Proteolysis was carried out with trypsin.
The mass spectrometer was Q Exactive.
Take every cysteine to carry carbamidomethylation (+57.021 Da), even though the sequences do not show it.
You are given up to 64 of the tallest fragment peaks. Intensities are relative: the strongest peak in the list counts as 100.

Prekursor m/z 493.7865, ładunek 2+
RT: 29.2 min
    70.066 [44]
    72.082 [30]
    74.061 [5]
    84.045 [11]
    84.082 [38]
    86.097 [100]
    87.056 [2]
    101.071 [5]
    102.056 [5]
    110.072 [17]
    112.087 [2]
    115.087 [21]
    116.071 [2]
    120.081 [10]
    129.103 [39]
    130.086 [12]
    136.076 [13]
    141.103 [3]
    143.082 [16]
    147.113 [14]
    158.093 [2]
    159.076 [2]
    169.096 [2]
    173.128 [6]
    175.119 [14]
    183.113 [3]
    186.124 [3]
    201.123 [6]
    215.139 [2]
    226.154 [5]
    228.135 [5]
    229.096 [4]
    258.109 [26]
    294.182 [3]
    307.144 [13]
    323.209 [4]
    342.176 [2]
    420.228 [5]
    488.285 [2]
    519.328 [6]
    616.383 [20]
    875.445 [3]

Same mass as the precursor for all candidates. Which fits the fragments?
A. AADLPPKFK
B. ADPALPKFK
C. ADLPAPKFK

It's A: AADLPPKFK. Per candidate, the matched b and y ions number 6 for A, 3 for B and 3 for C.

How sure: high
Ion assignments: 70.07 (imm P), 84.08 (imm K-NH3), 86.10 (imm L/I), 115.09 (a2), 120.08 (imm F), 129.10 (y1-H2O), 130.09 (y1-NH3), 143.08 (b2), 147.11 (y1), 226.15 (int(PK)), 258.11 (b3), 294.18 (y2), 323.21 (int(PPK)), 519.33 (y4), 616.38 (y5)